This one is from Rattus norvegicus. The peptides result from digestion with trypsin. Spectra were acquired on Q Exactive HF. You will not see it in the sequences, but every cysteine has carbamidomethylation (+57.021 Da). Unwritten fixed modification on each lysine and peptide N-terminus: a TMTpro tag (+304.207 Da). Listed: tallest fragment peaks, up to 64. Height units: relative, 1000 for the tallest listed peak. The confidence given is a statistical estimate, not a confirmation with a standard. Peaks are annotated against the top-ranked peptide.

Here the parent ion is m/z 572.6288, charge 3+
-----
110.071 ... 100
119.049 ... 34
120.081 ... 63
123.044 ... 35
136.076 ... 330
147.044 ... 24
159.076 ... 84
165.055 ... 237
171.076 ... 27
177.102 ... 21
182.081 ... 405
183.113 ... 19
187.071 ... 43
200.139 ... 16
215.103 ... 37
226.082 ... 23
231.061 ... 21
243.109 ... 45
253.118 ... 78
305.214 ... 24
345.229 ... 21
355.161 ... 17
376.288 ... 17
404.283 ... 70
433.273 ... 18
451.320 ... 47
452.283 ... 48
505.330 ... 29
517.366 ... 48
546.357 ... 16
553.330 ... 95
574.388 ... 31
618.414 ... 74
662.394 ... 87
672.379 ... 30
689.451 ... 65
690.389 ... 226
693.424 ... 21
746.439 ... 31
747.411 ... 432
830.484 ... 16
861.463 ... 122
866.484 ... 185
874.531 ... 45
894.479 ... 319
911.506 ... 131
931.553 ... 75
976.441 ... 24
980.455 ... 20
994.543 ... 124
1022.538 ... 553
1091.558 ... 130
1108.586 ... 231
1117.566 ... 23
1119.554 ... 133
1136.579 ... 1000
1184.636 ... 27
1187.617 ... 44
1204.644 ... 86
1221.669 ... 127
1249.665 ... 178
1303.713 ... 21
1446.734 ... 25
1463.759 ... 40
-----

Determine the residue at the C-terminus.
Y, that is, tyrosine.

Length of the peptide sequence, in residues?
Residues: 12.

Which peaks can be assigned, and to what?
  1136.579 b7
  1022.538 b6
  747.411 b4
  182.081 y1
  136.076 immonium Y
  894.479 b5
  1108.586 a7
  690.389 b3
  866.484 a5
  1249.665 b8
  1119.554 b7-NH3
  1221.669 a8
  994.543 a6
  110.071 immonium H
  553.330 b2
  662.394 a3
  159.076 internal DA-CO
  253.118 y2
  120.081 immonium F
  452.283 b1
  243.109 internal QN
  187.071 internal DA
  1463.759 b10
  215.103 internal VD
  672.379 b3-H2O
  1446.734 b10-NH3
  305.214 intact tag

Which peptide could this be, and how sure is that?
FTHGFQNIVDAY [near certain, 99%]

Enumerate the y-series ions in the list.
y1 and y2.

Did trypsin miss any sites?
Zero missed sites.

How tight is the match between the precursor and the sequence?
m/z calculated: 572.6286. Resulting error: +0.4 ppm.

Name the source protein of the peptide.
V-type proton ATPase 116 kDa subunit a 1 (Atp6v0a1, P25286), residues 370 to 381.